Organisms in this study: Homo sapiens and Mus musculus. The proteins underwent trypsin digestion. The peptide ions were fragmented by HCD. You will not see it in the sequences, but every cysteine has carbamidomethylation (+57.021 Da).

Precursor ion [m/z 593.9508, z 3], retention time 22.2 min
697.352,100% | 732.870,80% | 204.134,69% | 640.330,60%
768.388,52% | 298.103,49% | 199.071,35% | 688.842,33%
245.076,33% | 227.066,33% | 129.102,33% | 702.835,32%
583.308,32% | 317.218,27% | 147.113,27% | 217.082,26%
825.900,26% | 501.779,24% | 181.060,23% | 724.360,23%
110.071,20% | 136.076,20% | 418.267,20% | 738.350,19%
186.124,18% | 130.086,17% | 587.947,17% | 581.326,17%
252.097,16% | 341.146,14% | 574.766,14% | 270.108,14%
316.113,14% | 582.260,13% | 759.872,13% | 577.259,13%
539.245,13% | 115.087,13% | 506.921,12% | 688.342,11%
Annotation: y1 at 147.11, y2 at 204.13, y3 at 317.22, y4 at 418.27, y5 at 581.33, y9++ at 501.78, y10++ at 583.31, y11++ at 640.33, y12++ at 697.35, y13++ at 732.87, y14++ at 768.39, y15++ at 825.90, b2 at 245.08, b3 at 316.11, y1-H2O at 129.10, y1-NH3 at 130.09, y2-H2O at 186.12, y12-H2O++ at 688.34, y12-NH3++ at 688.84, y13-NH3++ at 724.36, y14-NH3++ at 759.87, b2-H2O at 227.07, b3-H2O at 298.10, a2 at 217.08, precursor-H2O+++ at 587.95, immonium H at 110.07, immonium Y at 136.08
Proposed sequence: EDAANNYARGHYTIGK
Confidence in the match: firm, 99%
Elemental formula: C76H114N24O26 | Error: -1.7 ppm | Intensity explained: 79% | Bonds covered: 12 of 15